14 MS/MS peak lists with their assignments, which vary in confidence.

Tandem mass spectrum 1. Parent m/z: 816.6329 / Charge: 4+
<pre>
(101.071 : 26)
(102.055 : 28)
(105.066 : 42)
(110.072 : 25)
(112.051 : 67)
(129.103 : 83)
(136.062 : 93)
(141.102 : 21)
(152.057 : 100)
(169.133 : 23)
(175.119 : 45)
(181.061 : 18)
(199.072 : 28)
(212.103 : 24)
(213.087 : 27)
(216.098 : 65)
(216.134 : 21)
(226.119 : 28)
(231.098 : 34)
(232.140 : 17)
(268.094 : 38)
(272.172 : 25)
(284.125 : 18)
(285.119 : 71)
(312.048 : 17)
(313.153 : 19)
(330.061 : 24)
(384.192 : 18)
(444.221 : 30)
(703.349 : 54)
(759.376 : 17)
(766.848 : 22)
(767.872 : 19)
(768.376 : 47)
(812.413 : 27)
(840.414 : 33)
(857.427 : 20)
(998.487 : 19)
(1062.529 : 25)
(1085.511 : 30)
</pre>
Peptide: SQSVDGGNVS(+79.97)KPNTSTPSIQLSSAHGQGSAQR picked at isotope +1
Estimated probability: 35%
Alternatives: SQS(+79.97)VDGGNVSKPNTSTPSIQLSSAHGQGSAQR picked at isotope +1, probability 35%; SQSVDGGNVSKPNTST(+79.97)PSIQLSSAHGQGSAQR picked at isotope +1, probability 10%; SQSVDGGNVSKPNTS(+79.97)TPSIQLSSAHGQGSAQR picked at isotope +1, probability 5%
The fragments leave the site open.
Interpreted peaks, taking the likeliest candidate:
| m/z | ion |
|---|---|
| 101.071 | Imm-Q |
| 110.072 | Imm-H |
| 175.119 | y1 |
| 199.072 | b2-NH3 |
| 216.098 | b2 |
| 285.119 | b3-H2O |
| 313.153 | internal-PNT |
| 384.192 | b4-H2O |
| 444.221 | y4-NH3 |
| 703.349 | y7 |
| 812.413 | y16++ |
| 840.414 | y8 |
| 998.487 | y10 |
| 1062.529 | y21++ |
| 1085.511 | y11 |

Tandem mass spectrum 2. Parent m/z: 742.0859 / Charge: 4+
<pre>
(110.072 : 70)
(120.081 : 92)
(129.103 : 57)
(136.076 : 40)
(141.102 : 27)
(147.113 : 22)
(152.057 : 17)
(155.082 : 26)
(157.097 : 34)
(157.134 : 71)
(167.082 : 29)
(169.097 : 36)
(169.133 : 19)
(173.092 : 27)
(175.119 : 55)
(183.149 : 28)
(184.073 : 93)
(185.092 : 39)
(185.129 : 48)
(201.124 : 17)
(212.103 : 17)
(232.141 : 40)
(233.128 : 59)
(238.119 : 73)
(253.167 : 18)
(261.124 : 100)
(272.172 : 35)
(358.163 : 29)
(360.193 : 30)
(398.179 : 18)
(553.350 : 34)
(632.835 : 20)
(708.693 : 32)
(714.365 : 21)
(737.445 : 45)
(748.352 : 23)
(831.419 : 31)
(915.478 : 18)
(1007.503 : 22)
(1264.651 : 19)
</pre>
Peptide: ASS(+79.97)PAPYVPSPAPYHPHSHS(+79.97)PSPAPLR picked at isotope +1
Estimated probability: 20%
Alternatives: ASS(+79.97)PAPYVPSPAPYHPHSHSPS(+79.97)PAPLR picked at isotope +1, probability 20%; ASS(+79.97)PAPYVPSPAPYHPHS(+79.97)HSPSPAPLR picked at isotope +1, probability 10%; AS(+79.97)SPAPYVPSPAPYHPHSHS(+79.97)PSPAPLR picked at isotope +1, probability 5%
The fragments leave the site open.
Interpreted peaks, taking the likeliest candidate:
| m/z | ion |
|---|---|
| 110.072 | Imm-H |
| 136.076 | Imm-Y |
| 175.119 | y1 |
| 360.193 | internal-PYV |
| 398.179 | internal-PYH |
| 553.350 | y5 |
| 632.835 | y12-H3PO4++ |
| 737.445 | y7 |
| 831.419 | y15-H3PO4++ |
| 915.478 | y17-H3PO4++ |
| 1007.503 | y19-H3PO4++ |
| 1264.651 | y12-H3PO4 |

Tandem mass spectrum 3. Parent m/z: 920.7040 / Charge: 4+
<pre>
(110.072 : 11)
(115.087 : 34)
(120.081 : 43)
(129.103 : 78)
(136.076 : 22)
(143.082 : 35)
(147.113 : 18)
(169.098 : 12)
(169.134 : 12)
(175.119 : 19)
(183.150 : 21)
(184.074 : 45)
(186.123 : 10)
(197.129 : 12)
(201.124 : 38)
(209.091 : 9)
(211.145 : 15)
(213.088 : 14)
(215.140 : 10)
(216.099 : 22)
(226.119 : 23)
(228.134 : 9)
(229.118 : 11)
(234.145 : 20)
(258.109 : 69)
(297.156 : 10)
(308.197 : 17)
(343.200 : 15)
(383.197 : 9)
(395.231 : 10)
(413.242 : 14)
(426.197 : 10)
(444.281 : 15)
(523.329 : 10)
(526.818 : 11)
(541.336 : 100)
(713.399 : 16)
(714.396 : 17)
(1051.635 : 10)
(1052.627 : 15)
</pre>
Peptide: AADINTNVTLDKESY(+79.97)ENSADRIPGLDAALPPISK picked at isotope +1
Estimated probability: 20%
Alternatives: AADINTNVTLDKES(+79.97)YENSADRIPGLDAALPPISK picked at isotope +1, probability 10%; AADINTNVTLDKESYENS(+79.97)ADRIPGLDAALPPISK picked at isotope +1, probability 10%; AADINT(+79.97)NVTLDKESYENSADRIPGLDAALPPISK picked at isotope +1, probability 10%
The fragments leave the site open.
Interpreted peaks, taking the likeliest candidate:
| m/z | ion |
|---|---|
| 115.087 | a2 |
| 129.103 | y1-H2O |
| 136.076 | Imm-Y |
| 143.082 | b2 |
| 147.113 | y1 |
| 234.145 | y2 |
| 258.109 | b3 |
| 308.197 | internal-LPP |
| 395.231 | internal-PPIS |
| 444.281 | y4 |
| 523.329 | y5-H2O |
| 541.336 | y5 |

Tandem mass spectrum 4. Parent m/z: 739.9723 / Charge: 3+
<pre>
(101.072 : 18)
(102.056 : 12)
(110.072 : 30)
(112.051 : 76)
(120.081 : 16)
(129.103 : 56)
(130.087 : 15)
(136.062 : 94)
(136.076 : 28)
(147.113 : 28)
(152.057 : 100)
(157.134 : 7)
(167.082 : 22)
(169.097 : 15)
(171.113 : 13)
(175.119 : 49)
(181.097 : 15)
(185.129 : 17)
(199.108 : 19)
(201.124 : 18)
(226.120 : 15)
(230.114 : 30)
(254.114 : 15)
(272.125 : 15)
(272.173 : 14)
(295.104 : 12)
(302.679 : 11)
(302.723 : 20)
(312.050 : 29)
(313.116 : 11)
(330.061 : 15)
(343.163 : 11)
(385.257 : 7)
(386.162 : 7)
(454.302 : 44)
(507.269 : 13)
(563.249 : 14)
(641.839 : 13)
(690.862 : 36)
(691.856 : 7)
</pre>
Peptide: TPSRT(+79.97)PS(+79.97)PPT(+79.97)QMNEPPIK
Estimated probability: 10%
Alternatives: T(+79.97)PSRT(+79.97)PS(+79.97)PPTQMNEPPIK, probability 10%; TPS(+79.97)RT(+79.97)PS(+79.97)PPTQMNEPPIK, probability 10%
The fragments leave the site open.
Interpreted peaks, taking the likeliest candidate:
| m/z | ion |
|---|---|
| 101.072 | Imm-Q |
| 102.056 | Imm-E |
| 129.103 | y1-H2O |
| 130.087 | y1-NH3 |
| 147.113 | y1 |
| 171.113 | a2 |
| 181.097 | b2-H2O |
| 199.108 | b2 |
| 454.302 | y4 |

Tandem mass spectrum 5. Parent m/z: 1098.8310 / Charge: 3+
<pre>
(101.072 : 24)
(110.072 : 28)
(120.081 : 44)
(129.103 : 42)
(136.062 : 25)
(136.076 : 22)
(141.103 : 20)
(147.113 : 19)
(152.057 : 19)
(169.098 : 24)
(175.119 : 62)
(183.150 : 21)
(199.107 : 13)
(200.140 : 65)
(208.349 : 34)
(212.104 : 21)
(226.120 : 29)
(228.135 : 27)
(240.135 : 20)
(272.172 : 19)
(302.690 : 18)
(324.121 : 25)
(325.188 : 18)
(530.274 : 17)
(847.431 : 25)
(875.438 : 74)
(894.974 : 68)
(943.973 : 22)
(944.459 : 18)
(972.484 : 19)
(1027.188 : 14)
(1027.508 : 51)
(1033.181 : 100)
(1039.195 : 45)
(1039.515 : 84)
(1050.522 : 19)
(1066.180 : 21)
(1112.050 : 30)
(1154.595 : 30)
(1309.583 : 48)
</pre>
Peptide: NISQDYAYRES(+79.97)PGPLGGRPLS(+79.97)PFTGGPGSR picked at isotope +1
Estimated probability: 55%
Interpreted peaks:
| m/z | ion |
|---|---|
| 101.072 | Imm-Q |
| 120.081 | Imm-F |
| 136.076 | Imm-Y |
| 175.119 | y1 |
| 200.140 | a2 |
| 212.104 | internal-GGP |
| 228.135 | b2 |
| 325.188 | internal-GPLG |
| 530.274 | y6 |
| 875.438 | y9 |
| 894.974 | y19-H3PO4++ |
| 943.973 | y19++ |
| 944.459 | y10-H3PO4 |
| 972.484 | b18-H3PO4++ |
| 1154.595 | y12-H3PO4 |
| 1309.583 | b11-H3PO4 |

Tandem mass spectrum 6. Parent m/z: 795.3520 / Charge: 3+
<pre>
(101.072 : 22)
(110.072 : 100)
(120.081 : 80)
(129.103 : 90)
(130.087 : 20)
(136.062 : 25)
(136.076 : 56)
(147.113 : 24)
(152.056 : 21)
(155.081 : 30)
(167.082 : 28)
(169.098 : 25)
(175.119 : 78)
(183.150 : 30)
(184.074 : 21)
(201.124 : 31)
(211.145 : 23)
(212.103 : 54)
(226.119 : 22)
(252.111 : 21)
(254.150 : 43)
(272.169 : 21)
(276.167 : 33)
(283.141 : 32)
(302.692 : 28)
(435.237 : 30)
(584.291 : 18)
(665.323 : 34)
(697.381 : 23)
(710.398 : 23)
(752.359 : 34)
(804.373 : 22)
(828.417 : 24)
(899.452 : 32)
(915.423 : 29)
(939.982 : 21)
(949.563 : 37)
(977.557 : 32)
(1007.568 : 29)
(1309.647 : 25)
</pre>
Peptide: ASLLS(+79.97)PHDDVGSAHYSPYETR picked at isotope +2
Estimated probability: 65%
Alternatives: AS(+79.97)LLSPHDDVGSAHYSPYETR picked at isotope +2, probability 15%; ASLLSPHDDVGS(+79.97)AHYSPYETR picked at isotope +2, probability 10%
The fragments leave the site open.
Interpreted peaks, taking the likeliest candidate:
| m/z | ion |
|---|---|
| 110.072 | Imm-H |
| 136.076 | Imm-Y |
| 175.119 | y1 |
| 254.150 | b3-H2O |
| 276.167 | y2 |
| 665.323 | y5 |
| 752.359 | y6 |
| 915.423 | y7 |

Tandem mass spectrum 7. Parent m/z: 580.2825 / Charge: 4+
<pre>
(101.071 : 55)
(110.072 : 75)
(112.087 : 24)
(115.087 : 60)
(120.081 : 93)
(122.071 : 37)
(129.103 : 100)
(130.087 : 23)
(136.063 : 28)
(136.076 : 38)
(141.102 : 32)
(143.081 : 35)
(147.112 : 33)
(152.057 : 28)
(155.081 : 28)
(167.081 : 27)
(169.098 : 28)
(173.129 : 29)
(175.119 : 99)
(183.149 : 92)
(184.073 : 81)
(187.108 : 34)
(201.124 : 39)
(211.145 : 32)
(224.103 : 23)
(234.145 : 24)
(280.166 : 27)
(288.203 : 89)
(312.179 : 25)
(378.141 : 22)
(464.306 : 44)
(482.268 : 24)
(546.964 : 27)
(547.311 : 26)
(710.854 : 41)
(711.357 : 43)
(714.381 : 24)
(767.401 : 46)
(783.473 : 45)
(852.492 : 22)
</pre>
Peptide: AAQSAGTVLSNS(+79.97)PIRHDSVNGR picked at isotope +1
Estimated probability: 30%
Alternatives: AAQSAGTVLS(+79.97)NSPIRHDSVNGR picked at isotope +1, probability 20%; AAQSAGTVLSNSPIRHDS(+79.97)VNGR picked at isotope +1, probability 5%
The fragments leave the site open.
Interpreted peaks, taking the likeliest candidate:
| m/z | ion |
|---|---|
| 101.071 | Imm-Q |
| 110.072 | Imm-H |
| 112.087 | Imm-R-NH3 |
| 115.087 | a2 |
| 143.081 | b2 |
| 175.119 | y1 |
| 378.141 | internal-S(+79.97)PI |
| 710.854 | y13-H3PO4++ |
| 711.357 | y13-H3PO4++ isotope |
| 767.401 | y14-H3PO4++ |

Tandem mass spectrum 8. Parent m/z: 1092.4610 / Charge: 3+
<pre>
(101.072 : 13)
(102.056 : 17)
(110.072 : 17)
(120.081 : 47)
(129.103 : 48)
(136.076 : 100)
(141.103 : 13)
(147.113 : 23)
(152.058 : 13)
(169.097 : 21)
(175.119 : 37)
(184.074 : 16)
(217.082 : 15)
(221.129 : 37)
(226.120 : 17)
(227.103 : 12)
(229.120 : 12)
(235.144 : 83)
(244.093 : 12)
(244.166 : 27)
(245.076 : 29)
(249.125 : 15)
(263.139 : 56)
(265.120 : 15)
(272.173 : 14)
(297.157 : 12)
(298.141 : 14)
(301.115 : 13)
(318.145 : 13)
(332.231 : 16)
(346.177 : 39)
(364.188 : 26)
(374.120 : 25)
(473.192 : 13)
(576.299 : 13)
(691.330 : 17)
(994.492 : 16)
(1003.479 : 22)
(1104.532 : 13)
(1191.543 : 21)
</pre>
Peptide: VYTFSEQSVDEEVEDEVSTGS(+79.97)SVDEDGKK picked at isotope +1
Estimated probability: 45%
Alternatives: VYTFSEQSVDEEVEDEVSTGSS(+79.97)VDEDGKK picked at isotope +1, probability 40%
The fragments leave the site open.
Interpreted peaks, taking the likeliest candidate:
| m/z | ion |
|---|---|
| 101.072 | Imm-Q |
| 102.056 | Imm-E |
| 120.081 | Imm-F |
| 129.103 | y1-H2O |
| 136.076 | Imm-Y |
| 147.113 | y1 |
| 217.082 | internal-SE |
| 221.129 | internal-TF-CO |
| 229.120 | internal-EV |
| 235.144 | a2 |
| 245.076 | internal-DE |
| 249.125 | internal-TF |
| 263.139 | b2 |
| 265.120 | internal-YT |
| 332.231 | y3 |
| 346.177 | b3-H2O |
| 364.188 | b3 |
| 374.120 | internal-DEE |
| 473.192 | internal-VDEE |
| 576.299 | y5 |
| 691.330 | y6 |
| 1003.479 | y10-H3PO4 |
| 1104.532 | y11-H3PO4 |
| 1191.543 | y12-H3PO4 |

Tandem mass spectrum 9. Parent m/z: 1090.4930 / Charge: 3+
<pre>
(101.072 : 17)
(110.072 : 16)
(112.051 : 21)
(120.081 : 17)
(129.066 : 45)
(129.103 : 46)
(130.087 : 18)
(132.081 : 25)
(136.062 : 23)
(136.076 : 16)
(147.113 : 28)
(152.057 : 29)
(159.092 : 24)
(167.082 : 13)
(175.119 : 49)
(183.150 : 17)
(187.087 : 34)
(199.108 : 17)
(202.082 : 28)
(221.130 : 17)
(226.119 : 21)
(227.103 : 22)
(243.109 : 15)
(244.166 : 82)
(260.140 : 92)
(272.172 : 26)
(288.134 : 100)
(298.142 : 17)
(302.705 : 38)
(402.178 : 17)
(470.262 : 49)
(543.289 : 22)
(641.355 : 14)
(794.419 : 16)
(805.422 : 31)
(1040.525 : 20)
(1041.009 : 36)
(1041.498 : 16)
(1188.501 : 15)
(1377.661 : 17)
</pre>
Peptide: TWNSSTGSNQNTSTTLLSTVSES(+79.97)PTHPEPK picked at isotope +1
Estimated probability: 65%
Alternatives: TWNSSTGSNQNTSTTLLSTVS(+79.97)ESPTHPEPK picked at isotope +1, probability 20%
The fragments leave the site open.
Interpreted peaks, taking the likeliest candidate:
| m/z | ion |
|---|---|
| 101.072 | Imm-Q |
| 110.072 | Imm-H |
| 129.103 | y1-H2O |
| 130.087 | y1-NH3 |
| 147.113 | y1 |
| 159.092 | Imm-W |
| 199.108 | internal-PT |
| 202.082 | internal-NS |
| 227.103 | internal-PE |
| 243.109 | internal-NQ |
| 244.166 | y2 |
| 260.140 | a2 |
| 288.134 | b2 |
| 402.178 | b3 |
| 470.262 | y4 |
| 805.422 | y7 |
| 1188.501 | y10 |
| 1377.661 | y13-H3PO4 |

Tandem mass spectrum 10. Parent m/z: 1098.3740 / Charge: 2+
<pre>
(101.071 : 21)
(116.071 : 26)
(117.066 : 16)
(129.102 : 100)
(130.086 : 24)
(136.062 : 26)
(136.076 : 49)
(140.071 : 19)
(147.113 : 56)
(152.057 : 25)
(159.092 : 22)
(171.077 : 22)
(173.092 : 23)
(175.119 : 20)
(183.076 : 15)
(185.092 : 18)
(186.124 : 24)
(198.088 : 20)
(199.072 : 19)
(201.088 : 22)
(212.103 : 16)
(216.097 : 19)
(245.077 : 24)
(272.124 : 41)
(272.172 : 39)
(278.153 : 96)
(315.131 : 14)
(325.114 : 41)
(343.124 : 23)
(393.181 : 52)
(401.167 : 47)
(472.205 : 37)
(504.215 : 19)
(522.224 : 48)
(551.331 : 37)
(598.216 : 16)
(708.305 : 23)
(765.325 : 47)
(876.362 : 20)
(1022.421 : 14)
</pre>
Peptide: QSGSAS(+79.97)DDDDDEQGWEDMK picked at isotope +1
Estimated probability: 85%
PTMs: phosphorylation on S6
Molecular formula: C82H120N23O44PS
Share of listed intensity explained: 53%
Interpreted peaks:
| m/z | ion |
|---|---|
| 101.071 | a1 |
| 129.102 | y1-H2O |
| 130.086 | y1-NH3 |
| 147.113 | y1 |
| 159.092 | Imm-W |
| 198.088 | b2-H2O |
| 199.072 | b2-NH3 |
| 216.097 | b2 |
| 245.077 | internal-DE |
| 278.153 | y2 |
| 315.131 | internal-EQG |
| 343.124 | b4-NH3 |
| 393.181 | y3 |
| 504.215 | y4-H2O |
| 522.224 | y4 |
| 708.305 | y5 |
| 765.325 | y6 |
| 876.362 | y7-NH3 |
| 1022.421 | y8 |

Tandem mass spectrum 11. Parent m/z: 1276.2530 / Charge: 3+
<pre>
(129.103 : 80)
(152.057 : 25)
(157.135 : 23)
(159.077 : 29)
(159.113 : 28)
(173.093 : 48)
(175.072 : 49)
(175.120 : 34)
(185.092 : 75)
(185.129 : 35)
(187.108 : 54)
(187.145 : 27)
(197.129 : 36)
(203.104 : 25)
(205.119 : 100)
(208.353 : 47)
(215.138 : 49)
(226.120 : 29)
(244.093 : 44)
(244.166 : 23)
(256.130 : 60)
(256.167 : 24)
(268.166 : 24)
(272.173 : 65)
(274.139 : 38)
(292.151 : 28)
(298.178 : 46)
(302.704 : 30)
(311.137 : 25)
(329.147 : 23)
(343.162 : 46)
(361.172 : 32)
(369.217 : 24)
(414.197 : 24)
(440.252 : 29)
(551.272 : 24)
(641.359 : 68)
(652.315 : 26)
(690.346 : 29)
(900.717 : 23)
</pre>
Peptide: LTTSDDNGGAASGS(+79.97)PTTEKVTDTTGSTTAALALTTASSSV picked at isotope +2
Estimated probability: 20%
Alternatives: LTTSDDNGGAAS(+79.97)GSPTTEKVTDTTGSTTAALALTTASSSV picked at isotope +2, probability 5%; LTTSDDN(+0.98)GGAAS(+79.97)GSPTTEKVTDTTGSTTAALALTTASSSV picked at isotope +1, probability 5%
Interpreted peaks, taking the likeliest candidate:
| m/z | ion |
|---|---|
| 187.108 | y2-H2O |
| 187.145 | a2 |
| 197.129 | b2-H2O |
| 205.119 | y2 |
| 215.138 | b2 |
| 256.167 | internal-AAL |
| 274.139 | y3-H2O |
| 292.151 | y3 |
| 298.178 | b3-H2O |
| 361.172 | y4-H2O |
| 551.272 | y6 |
| 652.315 | y7 |

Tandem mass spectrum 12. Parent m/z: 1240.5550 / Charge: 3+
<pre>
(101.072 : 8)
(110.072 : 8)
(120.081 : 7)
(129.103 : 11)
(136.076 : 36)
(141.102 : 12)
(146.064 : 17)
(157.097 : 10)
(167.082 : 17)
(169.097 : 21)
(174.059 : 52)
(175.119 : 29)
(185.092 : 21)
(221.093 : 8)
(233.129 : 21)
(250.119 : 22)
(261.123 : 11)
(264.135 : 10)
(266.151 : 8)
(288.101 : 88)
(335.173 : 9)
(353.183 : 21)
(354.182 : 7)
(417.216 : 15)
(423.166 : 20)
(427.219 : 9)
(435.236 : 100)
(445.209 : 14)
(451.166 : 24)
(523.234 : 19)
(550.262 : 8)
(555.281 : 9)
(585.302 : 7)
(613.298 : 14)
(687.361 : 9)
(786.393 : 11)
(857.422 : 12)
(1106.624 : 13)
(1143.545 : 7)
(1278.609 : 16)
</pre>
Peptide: GAPSLEQIPETEFEDSELEDGATS(+79.97)PPPKPGMINR picked at isotope +1
Estimated probability: 40%
Alternatives: GAPSLEQIPETEFEDSELEDGAT(+79.97)SPPPKPGMINR picked at isotope +1, probability 5%
The fragments leave the site open.
Interpreted peaks, taking the likeliest candidate:
| m/z | ion |
|---|---|
| 101.072 | a2 |
| 120.081 | Imm-F |
| 175.119 | y1 |
| 555.281 | b6 |
| 687.361 | y6 |
| 1106.624 | y10 |

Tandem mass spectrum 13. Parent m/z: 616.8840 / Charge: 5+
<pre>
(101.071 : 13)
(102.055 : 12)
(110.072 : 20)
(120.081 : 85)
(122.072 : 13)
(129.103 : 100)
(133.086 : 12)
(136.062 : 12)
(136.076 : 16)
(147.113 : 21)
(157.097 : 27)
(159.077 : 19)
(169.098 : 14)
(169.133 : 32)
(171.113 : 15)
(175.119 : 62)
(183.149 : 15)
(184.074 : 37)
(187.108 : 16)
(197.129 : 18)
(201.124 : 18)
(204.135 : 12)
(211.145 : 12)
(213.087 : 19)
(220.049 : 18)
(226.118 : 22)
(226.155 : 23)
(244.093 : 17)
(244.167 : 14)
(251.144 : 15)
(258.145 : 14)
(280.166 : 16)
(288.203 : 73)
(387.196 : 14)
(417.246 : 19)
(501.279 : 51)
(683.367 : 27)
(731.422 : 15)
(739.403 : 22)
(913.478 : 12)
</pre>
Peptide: no confident match

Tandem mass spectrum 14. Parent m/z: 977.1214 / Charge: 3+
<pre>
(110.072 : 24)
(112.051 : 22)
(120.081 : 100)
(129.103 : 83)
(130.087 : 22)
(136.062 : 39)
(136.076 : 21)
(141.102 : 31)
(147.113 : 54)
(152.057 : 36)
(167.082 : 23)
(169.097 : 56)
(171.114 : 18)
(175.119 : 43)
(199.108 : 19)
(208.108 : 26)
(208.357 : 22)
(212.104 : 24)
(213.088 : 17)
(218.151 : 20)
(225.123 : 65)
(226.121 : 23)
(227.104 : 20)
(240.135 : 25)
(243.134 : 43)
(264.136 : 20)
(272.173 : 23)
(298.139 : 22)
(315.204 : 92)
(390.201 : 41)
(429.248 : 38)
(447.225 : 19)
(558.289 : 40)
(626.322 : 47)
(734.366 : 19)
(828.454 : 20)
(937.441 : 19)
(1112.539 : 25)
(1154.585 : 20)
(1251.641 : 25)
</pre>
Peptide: KRDELSPTPAATPAEAT(+79.97)PN(+0.98)GNATPANEK
Estimated probability: 10%
Alternatives: KRDELSPTPAATPAEAT(+79.97)PNGNATPANEK picked at isotope +1, probability 5%; KRDELSPTPAAT(+79.97)PAEATPNGNATPANEK picked at isotope +1, probability 5%; KRDELS(+79.97)PTPAATPAEATPNGNATPANEK picked at isotope +1, probability 5%
Interpreted peaks, taking the likeliest candidate:
| m/z | ion |
|---|---|
| 129.103 | y1-H2O |
| 130.087 | y1-NH3 |
| 147.113 | y1 |
| 390.201 | y3 |
| 558.289 | y5 |

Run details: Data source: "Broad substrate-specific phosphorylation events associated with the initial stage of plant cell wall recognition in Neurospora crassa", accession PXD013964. The material is from Neurospora crassa. Proteins were cut into peptides with trypsin. For these measurements the instrument was Q Exactive.